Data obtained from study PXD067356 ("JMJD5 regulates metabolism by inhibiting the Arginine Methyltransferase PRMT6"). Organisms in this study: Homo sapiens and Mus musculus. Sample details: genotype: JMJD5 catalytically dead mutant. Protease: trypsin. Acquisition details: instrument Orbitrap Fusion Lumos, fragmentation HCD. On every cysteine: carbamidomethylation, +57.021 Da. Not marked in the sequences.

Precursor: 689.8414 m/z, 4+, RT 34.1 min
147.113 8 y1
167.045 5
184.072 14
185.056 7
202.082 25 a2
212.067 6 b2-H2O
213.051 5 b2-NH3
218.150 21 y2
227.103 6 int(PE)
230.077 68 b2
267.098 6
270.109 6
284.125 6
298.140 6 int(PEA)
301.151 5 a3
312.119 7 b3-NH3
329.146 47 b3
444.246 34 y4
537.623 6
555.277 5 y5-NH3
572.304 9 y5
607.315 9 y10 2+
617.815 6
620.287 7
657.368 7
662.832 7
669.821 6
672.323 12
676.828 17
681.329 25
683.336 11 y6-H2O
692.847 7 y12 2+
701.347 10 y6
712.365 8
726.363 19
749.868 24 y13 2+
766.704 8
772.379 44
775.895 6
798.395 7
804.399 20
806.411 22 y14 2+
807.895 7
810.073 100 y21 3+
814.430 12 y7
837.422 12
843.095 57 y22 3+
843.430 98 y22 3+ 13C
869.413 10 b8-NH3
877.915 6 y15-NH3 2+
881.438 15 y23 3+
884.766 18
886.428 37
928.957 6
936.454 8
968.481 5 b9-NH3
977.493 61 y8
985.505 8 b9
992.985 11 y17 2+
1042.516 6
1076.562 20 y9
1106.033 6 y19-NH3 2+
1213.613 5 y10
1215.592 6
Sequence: NDVLSRSNVCINGNHVYLEQPEAK, 99%
Mods: only the fixed ones | Molecular formula: C116H186N36O40S | Explained intensity: 68% | From protein: Rab11 family-interacting protein 1 (RAB11FIP1, Q6WKZ4) | Residues: 309-332 | Measured neutral mass: 2755.336 Da